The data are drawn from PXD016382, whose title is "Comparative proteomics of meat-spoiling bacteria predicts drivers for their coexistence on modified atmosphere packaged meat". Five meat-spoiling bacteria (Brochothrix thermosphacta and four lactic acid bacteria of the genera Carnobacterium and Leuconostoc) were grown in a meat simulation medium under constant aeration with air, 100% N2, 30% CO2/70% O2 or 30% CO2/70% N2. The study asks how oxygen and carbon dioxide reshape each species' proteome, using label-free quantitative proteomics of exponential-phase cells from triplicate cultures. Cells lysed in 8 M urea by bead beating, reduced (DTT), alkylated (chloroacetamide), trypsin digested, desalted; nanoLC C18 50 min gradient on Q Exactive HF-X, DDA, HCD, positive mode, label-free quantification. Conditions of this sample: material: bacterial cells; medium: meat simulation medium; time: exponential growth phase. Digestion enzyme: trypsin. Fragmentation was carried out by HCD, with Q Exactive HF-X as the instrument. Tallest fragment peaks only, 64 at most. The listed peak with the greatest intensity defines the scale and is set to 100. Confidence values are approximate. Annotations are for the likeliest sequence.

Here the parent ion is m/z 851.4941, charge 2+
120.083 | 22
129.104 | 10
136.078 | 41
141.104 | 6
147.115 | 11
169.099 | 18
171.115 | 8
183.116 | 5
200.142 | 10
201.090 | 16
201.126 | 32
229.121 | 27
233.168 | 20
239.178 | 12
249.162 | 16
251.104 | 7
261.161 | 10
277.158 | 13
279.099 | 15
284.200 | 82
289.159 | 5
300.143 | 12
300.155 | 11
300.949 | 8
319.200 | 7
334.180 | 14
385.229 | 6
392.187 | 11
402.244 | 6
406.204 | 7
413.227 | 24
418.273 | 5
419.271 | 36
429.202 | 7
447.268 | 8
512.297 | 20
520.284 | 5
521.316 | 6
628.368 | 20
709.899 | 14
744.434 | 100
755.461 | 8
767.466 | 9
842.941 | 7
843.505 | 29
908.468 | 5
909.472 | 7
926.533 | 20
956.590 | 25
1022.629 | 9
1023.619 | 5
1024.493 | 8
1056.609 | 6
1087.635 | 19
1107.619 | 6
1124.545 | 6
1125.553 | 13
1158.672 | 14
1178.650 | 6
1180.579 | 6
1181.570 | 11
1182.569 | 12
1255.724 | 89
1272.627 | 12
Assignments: 147.115 (y1 +K), 319.200 (y3 +TA), 744.434 (y7), 843.505 (y8 +V), 956.590 (y9 +L), 1087.635 (y10 +M), 1158.672 (y11 +A), 1255.724 (y12 +P), 628.368 (y12^2), 709.899 (y13^2 +Y), 171.115 (b2 +LG), 284.200 (b3 +L), 447.268 (b4 +Y), 129.104 (y1-H2O), 200.142 (y2-H2O), 201.126 (y2-NH3), 419.271 (a4), 141.104 (int. PA-CO), 169.099 (int. PA), 249.162 (int. LY-CO), 277.158 (int. LY), 300.143 (int. PAM), 334.180 (int. GLY), 413.227 (int. PAML), 512.297 (int. PAMLV), 136.078 (immonium Y)
Candidate peptides:
1) LGLYPAMLVPNTLTAK	firm
Modifications: none
Molecular formula: C79H132N18O21S
Theoretical neutral mass: 1700.9535 Da
Matched intensity: 65%
Cleavages seen: 10 of 15
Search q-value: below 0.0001